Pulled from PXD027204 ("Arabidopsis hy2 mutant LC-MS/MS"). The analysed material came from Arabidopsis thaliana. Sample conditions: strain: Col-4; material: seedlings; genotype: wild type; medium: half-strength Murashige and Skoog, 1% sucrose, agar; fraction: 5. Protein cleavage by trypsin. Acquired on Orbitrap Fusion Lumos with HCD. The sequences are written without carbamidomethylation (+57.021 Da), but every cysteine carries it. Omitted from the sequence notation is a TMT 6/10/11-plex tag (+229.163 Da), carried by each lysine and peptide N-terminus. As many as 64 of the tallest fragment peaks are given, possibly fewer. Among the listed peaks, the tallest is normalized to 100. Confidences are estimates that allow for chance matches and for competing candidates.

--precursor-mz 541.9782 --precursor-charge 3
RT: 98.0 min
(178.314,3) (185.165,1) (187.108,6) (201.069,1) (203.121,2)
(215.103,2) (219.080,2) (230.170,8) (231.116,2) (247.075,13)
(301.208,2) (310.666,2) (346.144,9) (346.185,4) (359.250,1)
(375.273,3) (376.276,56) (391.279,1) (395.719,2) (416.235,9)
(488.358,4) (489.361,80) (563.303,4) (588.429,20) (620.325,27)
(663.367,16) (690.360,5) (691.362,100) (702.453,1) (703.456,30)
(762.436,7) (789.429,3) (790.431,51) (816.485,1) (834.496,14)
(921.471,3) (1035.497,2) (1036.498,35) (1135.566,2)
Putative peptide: ADFGAVMDVLK (firm, 99%)
Modifications: only the fixed ones | Molecular formula: C68[13C]8H124N14[15N]2O20S | Calculated mass: 1622.9108 Da | Precursor error: +1.2 ppm | Matched intensity: 94% | Observed mass: 1622.913 Da | Residues the ladder does not order: none
Matched peaks:
187.108  internal-DV-CO
203.121  internal-VM-CO
215.103  internal-DV
219.080  internal-MD-CO
230.170  tag ion
231.116  internal-VM
247.075  internal-MD
301.208  b1
346.144  internal-VMD
359.250  y1-NH3
376.276  y1
416.235  b2
489.361  y2
563.303  b3
588.429  y3
620.325  b4
663.367  a5
691.362  b5
703.456  y4
762.436  a6
790.431  b6
816.485  y5-H2O
834.496  y5
921.471  b7
1036.498  b8
1135.566  b9